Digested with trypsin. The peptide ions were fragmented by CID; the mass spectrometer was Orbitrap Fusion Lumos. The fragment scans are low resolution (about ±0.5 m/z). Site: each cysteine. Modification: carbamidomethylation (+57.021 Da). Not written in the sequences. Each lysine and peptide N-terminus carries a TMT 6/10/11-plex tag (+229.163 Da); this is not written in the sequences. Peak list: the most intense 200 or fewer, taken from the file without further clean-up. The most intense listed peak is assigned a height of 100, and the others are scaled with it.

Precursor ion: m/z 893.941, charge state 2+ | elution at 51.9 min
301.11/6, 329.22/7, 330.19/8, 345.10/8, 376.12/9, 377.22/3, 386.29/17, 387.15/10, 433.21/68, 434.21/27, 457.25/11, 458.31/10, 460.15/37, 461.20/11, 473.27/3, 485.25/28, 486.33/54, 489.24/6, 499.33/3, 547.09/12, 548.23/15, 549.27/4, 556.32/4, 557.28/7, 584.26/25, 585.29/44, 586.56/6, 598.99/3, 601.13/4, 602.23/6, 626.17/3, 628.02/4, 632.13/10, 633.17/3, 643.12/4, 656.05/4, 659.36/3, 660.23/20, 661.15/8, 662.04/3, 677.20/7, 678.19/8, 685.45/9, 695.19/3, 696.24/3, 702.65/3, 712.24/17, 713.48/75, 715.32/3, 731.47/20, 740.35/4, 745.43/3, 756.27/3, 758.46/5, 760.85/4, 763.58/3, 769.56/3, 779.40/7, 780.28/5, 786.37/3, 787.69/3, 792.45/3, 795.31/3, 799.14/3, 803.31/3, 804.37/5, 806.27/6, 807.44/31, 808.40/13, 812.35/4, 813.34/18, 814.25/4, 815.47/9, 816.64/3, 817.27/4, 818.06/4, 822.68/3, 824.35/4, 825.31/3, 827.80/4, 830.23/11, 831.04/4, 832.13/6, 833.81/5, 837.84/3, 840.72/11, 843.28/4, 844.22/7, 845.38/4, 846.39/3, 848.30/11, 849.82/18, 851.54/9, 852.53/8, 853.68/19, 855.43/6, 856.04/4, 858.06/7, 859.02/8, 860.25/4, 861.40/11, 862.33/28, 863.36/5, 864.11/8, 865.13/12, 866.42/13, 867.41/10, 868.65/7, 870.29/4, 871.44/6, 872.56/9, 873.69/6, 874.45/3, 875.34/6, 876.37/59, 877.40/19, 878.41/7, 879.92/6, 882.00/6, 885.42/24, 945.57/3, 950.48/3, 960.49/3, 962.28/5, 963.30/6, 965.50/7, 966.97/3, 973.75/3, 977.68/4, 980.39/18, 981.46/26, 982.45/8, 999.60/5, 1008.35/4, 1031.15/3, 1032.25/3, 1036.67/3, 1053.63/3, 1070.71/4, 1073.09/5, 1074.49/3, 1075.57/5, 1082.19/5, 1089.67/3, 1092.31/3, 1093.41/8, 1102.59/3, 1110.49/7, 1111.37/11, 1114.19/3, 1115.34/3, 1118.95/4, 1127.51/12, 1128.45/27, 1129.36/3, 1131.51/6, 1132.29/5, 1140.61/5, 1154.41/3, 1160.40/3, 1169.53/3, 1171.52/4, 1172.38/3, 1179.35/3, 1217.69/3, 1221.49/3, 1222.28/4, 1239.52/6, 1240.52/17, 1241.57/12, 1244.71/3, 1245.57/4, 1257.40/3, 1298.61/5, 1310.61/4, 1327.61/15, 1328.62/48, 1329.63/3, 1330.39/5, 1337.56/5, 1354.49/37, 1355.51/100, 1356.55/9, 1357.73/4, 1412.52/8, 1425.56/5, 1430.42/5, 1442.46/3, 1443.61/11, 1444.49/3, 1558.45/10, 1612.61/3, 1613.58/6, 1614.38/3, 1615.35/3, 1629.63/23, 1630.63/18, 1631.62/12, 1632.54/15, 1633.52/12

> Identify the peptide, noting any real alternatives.
DDSLFSSEEDGK
Est. probability: 99%
Could also be: -

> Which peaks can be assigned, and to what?
433.21 y2; 876.37 b6-H2O or y6-NH3; 460.15 b2; 1354.49 b10; 807.44 b5; 434.21 y2 M+1; 981.46 b7; 660.23 b4; 980.39 y7; 1240.52 y9; 548.23 y3; 1327.61 y10; 808.40 b5 M+1; 866.42 a6; 1127.51 y8; 547.09 b3; 1241.57 y9 M+1; 461.20 b2 M+1; 376.12 y1; 345.10 b1; 661.15 b4 M+1; 982.45 b7 M+1; 677.20 y4; 779.40 a5; 1239.52 b9; 806.27 y5; 875.34 y6-H2O; 1425.56 y11-NH3; 549.27 y3 M+1; 377.22 y1 M+1; 1221.49 b9-H2O

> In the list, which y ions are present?
y1, y2, y3, y4, y5, y7, y8, y9 and y10.